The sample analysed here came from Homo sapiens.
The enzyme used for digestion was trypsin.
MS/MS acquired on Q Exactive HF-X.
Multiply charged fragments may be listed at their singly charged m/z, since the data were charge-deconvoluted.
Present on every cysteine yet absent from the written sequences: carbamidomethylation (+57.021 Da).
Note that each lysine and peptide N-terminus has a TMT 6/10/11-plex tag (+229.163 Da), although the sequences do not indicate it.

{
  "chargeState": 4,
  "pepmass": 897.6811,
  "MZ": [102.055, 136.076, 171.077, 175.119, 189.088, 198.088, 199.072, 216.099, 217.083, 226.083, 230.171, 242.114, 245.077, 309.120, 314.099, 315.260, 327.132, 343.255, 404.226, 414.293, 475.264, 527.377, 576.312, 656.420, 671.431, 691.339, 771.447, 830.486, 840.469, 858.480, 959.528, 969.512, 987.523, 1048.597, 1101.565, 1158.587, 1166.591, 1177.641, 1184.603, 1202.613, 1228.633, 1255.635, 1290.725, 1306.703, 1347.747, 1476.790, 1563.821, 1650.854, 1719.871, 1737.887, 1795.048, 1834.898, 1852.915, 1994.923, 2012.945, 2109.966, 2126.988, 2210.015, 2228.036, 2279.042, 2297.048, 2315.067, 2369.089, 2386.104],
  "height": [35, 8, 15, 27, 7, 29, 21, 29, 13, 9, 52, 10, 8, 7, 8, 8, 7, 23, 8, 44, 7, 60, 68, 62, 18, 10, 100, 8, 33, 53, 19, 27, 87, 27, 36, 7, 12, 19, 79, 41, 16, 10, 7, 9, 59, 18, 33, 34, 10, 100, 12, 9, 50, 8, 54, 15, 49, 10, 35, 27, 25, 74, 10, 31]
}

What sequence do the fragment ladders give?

Given a precursor m/z of 897.6811 and a charge of 4+, the neutral mass equals 3586.695 Da.

From the C-terminus, the y series, with water plus one proton (19.018) as its origin:
y1 175.119: +156.101 = R
y3 404.226: +229.107 = a gap that fits Q + T (order open)
y4 475.264: +71.038 = A
y5 576.312: +101.048 = T
y6 691.339: +115.027 = D
y7 1048.597: +357.258 = K(+229.16)
y8 1177.641: +129.044 = E
y9 1290.725: +113.084 = L/I
y10 1347.747: +57.022 = G
y11 1476.790: +129.043 = E
y12 1563.821: +87.031 = S
y13 1650.854: +87.033 = S
y14 1737.887: +87.033 = S
y15 1852.915: +115.028 = D
y16 2012.945: +160.030 = C(+57.02)
y17 2126.988: +114.043 = N
y18 2228.036: +101.048 = T
y19 2315.067: +87.031 = S
y20 2386.104: +71.037 = A
Spacing between the final y ion and MH+: 1201.60 = an unread stretch

With a proton (1.007) as the starting point, the b ladder from the N-terminus reads:
b1 343.255: +342.248 = L/I with the terminal +229.16
b2 414.293: +71.038 = A
b3 527.377: +113.084 = L/I
b4 656.420: +129.043 = E
b5 771.447: +115.027 = D
b6 858.480: +87.033 = S
b7 987.523: +129.043 = E
b8 1101.565: +114.042 = N
b9 1202.613: +101.048 = T

Combined: LALEDSENTASTNCDSSSEGLEKDTA<229.107>R. These steps give only the mass of each gap. Each L may be isoleucine.

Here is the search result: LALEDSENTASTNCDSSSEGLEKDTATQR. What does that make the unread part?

229.107 = TQ (calculated 229.106)
Its calculated mass is 3586.695 Da, and the precursor gives 3586.695.

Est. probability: 0.99
Peak annotations: 102.055 E immonium | 171.077 int ST-H2O | 175.119 y1 | 189.088 int ST | 198.088 int NT-H2O | 199.072 int SE-H2O | 216.099 int NT | 217.083 int SE | 230.171 tag ion | 245.077 int ED | 315.260 a1 | 343.255 b1 | 404.226 y3 | 414.293 b2 | 475.264 y4 | 527.377 b3 | 576.312 y5 | 656.420 b4 | 691.339 y6 | 771.447 b5 | 830.486 a6 | 840.469 b6-H2O | 858.480 b6 | 959.528 a7 | 969.512 b7-H2O | 987.523 b7 | 1048.597 y7 | 1101.565 b8 | 1177.641 y8 | 1184.603 b9-H2O | 1202.613 b9 | 1255.635 b10-H2O | 1290.725 y9 | 1347.747 y10 | 1476.790 y11 | 1563.821 y12 | 1650.854 y13 | 1719.871 y14-H2O | 1737.887 y14 | 1834.898 y15-H2O | 1852.915 y15 | 1994.923 y16-H2O | 2012.945 y16 | 2109.966 y17-NH3 | 2126.988 y17 | 2210.015 y18-H2O | 2228.036 y18 | 2297.048 y19-H2O | 2315.067 y19 | 2369.089 y20-NH3 | 2386.104 y20